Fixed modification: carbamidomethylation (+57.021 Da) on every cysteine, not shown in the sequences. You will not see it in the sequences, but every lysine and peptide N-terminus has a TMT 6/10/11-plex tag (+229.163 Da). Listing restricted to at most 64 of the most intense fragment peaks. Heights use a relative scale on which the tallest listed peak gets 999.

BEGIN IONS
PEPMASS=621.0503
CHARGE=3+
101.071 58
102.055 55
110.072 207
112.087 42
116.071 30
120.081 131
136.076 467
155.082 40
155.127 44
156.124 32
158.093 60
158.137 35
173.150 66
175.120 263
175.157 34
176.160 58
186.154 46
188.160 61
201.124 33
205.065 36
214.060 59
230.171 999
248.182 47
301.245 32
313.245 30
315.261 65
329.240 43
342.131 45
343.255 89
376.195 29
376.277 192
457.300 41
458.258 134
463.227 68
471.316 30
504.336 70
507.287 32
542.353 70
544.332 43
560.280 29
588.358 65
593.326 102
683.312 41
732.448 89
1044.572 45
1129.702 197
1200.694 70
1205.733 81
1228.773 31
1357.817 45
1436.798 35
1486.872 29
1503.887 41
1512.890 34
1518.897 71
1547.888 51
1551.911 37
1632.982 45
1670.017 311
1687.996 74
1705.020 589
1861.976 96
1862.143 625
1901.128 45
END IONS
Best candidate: LNSIKDVEQK - fairly confident
Calculated mass: 1860.1289 Da | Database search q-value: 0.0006 | Source protein: ATP-binding cassette sub-family E member 1 (ABCE1, P61221) | Position in protein: 580-589 | Protein's organism: Homo sapiens
Interpreted peaks:
- 376.277: y1
- 504.336: y2
- 732.448: y4
- 1518.897: y9
- 343.255: b1
- 457.300: b2
- 544.332: b3
- 1129.702: b6
- 1228.773: b7
- 1357.817: b8
- 315.261: a1
- 101.071: imm Q
- 102.055: imm E
- 230.171: tag ion

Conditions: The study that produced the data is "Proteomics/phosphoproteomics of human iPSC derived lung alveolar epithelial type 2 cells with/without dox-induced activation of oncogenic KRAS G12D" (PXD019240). Sample: Homo sapiens. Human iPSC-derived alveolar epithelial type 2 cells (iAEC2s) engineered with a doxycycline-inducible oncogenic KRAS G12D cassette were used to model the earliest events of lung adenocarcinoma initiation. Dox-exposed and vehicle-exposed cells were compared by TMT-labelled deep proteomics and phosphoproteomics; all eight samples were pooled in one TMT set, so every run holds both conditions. Experimental condition: strain: iPSC line with NKX2-1 GFP and SFTPC tdTomato reporters; material: iPSC-derived alveolar epithelial type 2 cells; genotype: doxycycline-inducible KRAS G12D in AAVS1; extract: whole proteome; tmt mix: doxycycline vs vehicle. The digestion used trypsin. Instrument | Q Exactive HF-X. Fragment m/z values are singly charged equivalents where a charge could be assigned, and as recorded otherwise.